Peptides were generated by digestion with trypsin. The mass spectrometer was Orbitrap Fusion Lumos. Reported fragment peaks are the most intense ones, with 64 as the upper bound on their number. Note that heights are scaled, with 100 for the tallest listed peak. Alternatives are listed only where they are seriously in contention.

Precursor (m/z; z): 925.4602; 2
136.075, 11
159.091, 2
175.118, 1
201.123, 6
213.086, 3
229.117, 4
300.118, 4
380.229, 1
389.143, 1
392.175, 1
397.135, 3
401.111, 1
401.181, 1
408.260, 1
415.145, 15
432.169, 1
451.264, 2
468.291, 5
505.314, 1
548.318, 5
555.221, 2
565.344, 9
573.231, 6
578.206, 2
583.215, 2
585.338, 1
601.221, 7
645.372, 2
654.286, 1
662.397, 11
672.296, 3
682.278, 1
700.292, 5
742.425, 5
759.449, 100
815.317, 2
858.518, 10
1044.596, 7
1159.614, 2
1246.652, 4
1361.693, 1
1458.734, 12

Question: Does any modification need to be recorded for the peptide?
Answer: Nope.

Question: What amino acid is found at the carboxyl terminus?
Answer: R, arginine.

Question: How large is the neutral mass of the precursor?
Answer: Computed: 1848.906 Da. Method: (m/z − 1.00728) × 2.

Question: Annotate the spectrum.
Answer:
175.118 y1
468.291 y4
565.344 y5
662.397 y6
759.449 y7
858.518 y8
1044.596 y9
1159.614 y10
1246.652 y11
1458.734 y13
229.117 b2
451.264 y4-NH3
548.318 y5-NH3
645.372 y6-NH3
742.425 y7-NH3
201.123 a2
213.086 internal PD
300.118 internal PDS
389.143 internal SDW
401.181 internal DWV
415.145 internal PDSD
585.338 internal PPPPPV
601.221 internal PDSDW
700.292 internal PDSDWV
136.075 imm. Y
159.091 imm. W

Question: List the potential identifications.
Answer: DLYPDSDWVPPPPPVR
Estimated confidence: 99%

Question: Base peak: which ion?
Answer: m/z 759.449 is y7: the last 7 residues (PPPPPVR), charge 1+.

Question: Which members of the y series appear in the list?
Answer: y1, y4, y5, y6, y7, y8, y9, y10, y11 and y13.